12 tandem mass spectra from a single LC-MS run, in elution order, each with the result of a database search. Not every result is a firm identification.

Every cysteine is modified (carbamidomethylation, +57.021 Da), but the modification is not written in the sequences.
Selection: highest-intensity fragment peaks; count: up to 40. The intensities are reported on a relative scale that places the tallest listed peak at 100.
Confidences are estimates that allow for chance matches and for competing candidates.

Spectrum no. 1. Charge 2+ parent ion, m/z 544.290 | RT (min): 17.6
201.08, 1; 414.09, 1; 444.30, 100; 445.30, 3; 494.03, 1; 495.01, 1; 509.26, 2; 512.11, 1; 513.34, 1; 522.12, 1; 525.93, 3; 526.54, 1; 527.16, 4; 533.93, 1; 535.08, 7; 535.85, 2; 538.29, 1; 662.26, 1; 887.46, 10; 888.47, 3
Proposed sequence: VTPGAASAAAGSK, 0.90
Fragment assignments: 887.46 y11 | 444.30 y11++ | 535.08 parent-H2O++ | 888.47 y11 iso1

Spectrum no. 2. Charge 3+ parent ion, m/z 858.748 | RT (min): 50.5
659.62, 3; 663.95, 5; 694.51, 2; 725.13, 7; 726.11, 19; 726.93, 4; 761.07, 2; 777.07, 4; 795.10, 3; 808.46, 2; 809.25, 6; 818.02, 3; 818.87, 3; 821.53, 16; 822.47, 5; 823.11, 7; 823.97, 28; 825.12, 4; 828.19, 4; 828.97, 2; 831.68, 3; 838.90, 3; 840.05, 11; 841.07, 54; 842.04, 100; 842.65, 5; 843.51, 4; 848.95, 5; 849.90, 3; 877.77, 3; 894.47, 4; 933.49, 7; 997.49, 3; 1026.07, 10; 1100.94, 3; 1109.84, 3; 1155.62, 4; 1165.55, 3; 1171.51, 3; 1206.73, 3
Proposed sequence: LNQPAPQAISGQGFSM(ox)GSQGGAGAGAAK, 0.60; or another sequence or form, 0.40
Fragment assignments: 1165.55 y14 | 821.53 y19++ | 1026.07 y23++ | 933.49 b9 | 842.04 b17-H2O++

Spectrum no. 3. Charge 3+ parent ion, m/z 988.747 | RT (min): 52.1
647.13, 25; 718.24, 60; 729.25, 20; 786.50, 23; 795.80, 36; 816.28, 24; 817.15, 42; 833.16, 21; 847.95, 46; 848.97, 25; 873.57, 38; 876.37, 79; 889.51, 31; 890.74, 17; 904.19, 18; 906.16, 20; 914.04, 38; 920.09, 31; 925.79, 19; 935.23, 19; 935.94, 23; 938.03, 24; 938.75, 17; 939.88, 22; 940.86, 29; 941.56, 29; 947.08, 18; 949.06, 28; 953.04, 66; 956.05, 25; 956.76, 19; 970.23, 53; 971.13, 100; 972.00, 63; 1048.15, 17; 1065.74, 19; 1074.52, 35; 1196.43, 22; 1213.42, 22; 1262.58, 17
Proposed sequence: DFGSENTNGYQGGYGGVGSGDGAVAGGGDGER, 0.60; or another sequence or form, 0.40
Fragment assignments: 647.13 y7 | 718.24 y8 | 817.15 y9 | 847.95 y20++ | 876.37 y21++ | 940.86 y22++ | 1213.42 b11 | 953.04 b20++ | 1074.52 b23++ | 904.19 b9-H2O | 1196.43 b11-NH3

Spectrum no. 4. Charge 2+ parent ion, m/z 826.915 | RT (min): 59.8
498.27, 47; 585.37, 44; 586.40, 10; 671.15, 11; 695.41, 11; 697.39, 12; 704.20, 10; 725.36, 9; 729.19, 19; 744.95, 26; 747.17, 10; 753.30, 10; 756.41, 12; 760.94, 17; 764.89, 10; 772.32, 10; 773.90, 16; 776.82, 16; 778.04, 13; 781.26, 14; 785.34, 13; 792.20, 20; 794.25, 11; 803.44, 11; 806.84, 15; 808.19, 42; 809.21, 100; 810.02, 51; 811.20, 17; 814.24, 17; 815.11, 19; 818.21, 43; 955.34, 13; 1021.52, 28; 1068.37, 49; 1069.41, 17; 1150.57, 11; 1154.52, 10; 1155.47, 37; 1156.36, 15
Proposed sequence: (pyro)-QQTGDENAQLSPILR, 0.90
Fragment assignments: 498.27 y4 | 585.37 y5 | 955.34 b9 | 1068.37 b10 | 1155.47 b11 | 809.21 b8-H2O | 818.21 parent-H2O++ | 586.40 y5 iso1 | 810.02 b8-H2O iso1 | 1069.41 b10 iso1 | 1156.36 b11 iso1

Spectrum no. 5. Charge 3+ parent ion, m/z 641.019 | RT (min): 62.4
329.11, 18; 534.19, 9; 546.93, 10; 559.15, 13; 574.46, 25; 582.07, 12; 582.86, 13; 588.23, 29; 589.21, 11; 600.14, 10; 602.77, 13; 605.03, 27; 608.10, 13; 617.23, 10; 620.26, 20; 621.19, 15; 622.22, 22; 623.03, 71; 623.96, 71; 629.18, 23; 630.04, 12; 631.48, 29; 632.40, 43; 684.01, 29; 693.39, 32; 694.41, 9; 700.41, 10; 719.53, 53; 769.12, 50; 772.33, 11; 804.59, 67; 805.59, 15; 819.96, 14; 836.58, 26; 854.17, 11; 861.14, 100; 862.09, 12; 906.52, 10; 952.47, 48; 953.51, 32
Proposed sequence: AEIAVAYEGLYDKPLLR, 0.90
Fragment assignments: 602.77 y10++ | 684.01 y11++ | 719.53 y12++ | 769.12 y13++ | 804.59 y14++ | 861.14 y15++ | 574.46 y15+++ | 700.41 b7-H2O

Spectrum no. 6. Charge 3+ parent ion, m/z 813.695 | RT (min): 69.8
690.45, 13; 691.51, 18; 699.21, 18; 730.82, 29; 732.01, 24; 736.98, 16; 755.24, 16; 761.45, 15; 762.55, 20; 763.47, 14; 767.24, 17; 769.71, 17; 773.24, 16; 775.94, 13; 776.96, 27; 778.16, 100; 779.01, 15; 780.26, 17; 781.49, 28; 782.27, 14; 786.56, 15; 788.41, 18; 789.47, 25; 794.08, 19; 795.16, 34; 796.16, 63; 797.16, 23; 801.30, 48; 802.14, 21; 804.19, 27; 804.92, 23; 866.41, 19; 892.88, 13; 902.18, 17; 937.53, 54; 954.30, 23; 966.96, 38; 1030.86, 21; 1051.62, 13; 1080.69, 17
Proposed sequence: DEAESSAGNDFPALSMSEIQNAR, 0.60; or another sequence or form, 0.40
Fragment assignments: -

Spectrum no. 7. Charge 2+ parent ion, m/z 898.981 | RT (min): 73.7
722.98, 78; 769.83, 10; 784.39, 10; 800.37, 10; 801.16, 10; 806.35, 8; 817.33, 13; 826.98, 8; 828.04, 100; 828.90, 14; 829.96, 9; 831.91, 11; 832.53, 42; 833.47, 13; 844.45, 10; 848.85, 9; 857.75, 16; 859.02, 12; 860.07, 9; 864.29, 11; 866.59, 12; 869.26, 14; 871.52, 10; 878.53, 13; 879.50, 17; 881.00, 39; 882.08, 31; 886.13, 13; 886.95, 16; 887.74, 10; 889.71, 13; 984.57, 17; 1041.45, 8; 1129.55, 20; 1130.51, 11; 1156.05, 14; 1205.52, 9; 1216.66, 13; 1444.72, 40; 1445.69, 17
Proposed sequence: AAPLPMSPLESLASSAVR, 0.90
Fragment assignments: 1129.55 y11 | 1216.66 y12 | 1444.72 y14 | 722.98 y14++ | 828.04 y16++ | 878.53 b9 | 1130.51 y11 iso1 | 1445.69 y14 iso1

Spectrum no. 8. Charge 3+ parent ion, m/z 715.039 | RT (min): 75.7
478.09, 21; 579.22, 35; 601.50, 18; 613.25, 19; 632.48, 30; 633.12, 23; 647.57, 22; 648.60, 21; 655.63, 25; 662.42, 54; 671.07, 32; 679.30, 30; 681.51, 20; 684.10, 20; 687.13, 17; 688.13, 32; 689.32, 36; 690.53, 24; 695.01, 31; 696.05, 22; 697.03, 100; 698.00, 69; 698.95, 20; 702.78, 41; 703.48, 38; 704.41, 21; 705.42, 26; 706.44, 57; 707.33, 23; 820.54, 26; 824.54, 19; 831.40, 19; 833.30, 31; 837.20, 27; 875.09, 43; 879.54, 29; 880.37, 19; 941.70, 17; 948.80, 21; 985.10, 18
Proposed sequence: NPVLVENLPAEFIQTTDSR, 0.90
Fragment assignments: 478.09 y4 | 579.22 y5 | 820.54 y7 | 633.12 y11++ | 689.32 y12++ | 879.54 b8 | 662.42 b12++ | 833.30 b15++ | 941.70 b17++ | 985.10 b18++ | 824.54 b15-H2O++ | 875.09 b16-H2O++ | 880.37 b8 iso1

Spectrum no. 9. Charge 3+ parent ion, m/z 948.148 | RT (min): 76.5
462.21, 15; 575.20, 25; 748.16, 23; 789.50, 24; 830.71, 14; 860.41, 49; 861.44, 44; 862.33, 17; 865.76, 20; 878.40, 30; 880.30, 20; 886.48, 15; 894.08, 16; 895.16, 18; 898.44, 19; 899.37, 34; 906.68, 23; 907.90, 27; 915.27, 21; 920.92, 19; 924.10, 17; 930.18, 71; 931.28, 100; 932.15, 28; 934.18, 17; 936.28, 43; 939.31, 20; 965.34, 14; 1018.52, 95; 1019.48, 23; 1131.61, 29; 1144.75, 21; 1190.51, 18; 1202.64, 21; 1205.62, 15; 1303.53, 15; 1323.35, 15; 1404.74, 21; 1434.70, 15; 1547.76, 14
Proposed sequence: VPSDGVVNYVAGDMFHTVPPAQAVMLK, 0.60; or another sequence or form, 0.40
Fragment assignments: 1144.75 y21++ | 915.27 y26+++ | 931.28 b9 | 1404.74 b14 | 886.48 b17-H2O++ | 932.15 b9 iso1

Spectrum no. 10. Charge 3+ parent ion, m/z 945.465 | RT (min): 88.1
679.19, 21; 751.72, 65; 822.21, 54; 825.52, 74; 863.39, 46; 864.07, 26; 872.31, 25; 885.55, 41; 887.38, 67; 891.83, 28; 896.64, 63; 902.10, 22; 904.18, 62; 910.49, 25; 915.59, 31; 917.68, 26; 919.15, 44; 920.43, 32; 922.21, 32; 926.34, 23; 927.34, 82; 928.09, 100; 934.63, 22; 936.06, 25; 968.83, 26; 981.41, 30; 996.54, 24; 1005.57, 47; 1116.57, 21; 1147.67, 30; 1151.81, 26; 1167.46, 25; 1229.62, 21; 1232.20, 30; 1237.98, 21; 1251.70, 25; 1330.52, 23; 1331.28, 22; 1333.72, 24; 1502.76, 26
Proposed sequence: DLFHAVQIAGVLGCSVDAGVYDDVASR, 0.90
Fragment assignments: 825.52 y7 | 981.41 y9 | 1167.46 y11 | 920.43 y18++ | 1151.81 b11 | 927.34 b18++ | 1005.57 b20++ | 1251.70 b24++ | 996.54 b20-H2O++ | 891.83 y17++ or b17++

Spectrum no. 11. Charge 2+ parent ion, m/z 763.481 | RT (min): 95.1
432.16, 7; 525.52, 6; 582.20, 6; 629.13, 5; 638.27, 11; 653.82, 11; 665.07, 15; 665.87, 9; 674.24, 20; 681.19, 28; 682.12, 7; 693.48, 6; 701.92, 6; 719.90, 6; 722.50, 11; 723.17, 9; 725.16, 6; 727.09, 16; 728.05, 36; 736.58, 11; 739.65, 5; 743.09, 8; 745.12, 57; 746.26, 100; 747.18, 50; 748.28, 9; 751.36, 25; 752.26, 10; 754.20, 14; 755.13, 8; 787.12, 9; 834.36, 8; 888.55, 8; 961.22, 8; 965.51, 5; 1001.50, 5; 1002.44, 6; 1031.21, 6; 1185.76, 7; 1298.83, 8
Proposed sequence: VQLLALTLLETAIK, 0.99
Fragment assignments: 432.16 y4 | 674.24 y6 | 787.12 y7 | 888.55 y8 | 1001.50 y9 | 1185.76 y11 | 1298.83 y12 | 638.27 b6 | 965.51 b9 | 722.50 b7-NH3 | 834.36 b8-H2O | 754.20 parent-H2O++

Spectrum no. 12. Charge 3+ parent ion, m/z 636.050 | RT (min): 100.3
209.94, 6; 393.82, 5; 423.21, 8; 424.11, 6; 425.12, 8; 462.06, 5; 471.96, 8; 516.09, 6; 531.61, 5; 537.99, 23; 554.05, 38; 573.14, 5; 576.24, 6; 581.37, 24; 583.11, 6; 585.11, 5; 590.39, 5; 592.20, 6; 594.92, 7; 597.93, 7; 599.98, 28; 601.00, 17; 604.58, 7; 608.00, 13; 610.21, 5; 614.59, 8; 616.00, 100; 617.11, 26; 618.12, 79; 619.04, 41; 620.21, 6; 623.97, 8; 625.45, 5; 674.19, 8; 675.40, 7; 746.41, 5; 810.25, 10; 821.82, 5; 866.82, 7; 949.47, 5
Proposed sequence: LPTLPNSLLLVAASDLLR, 0.90
Fragment assignments: 516.09 y4 | 674.19 y6 | 592.20 y11++ | 425.12 b4 | 949.47 b9 | 581.37 b11++ | 810.25 b16++ | 585.11 y5-H2O | 618.12 b6-H2O | 608.00 b12-H2O++ | 619.04 b6-H2O iso1

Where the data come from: Cleavage enzyme: trypsin. How were the ions fragmented? By CID. The fragment scans are low resolution (about ±0.5 m/z).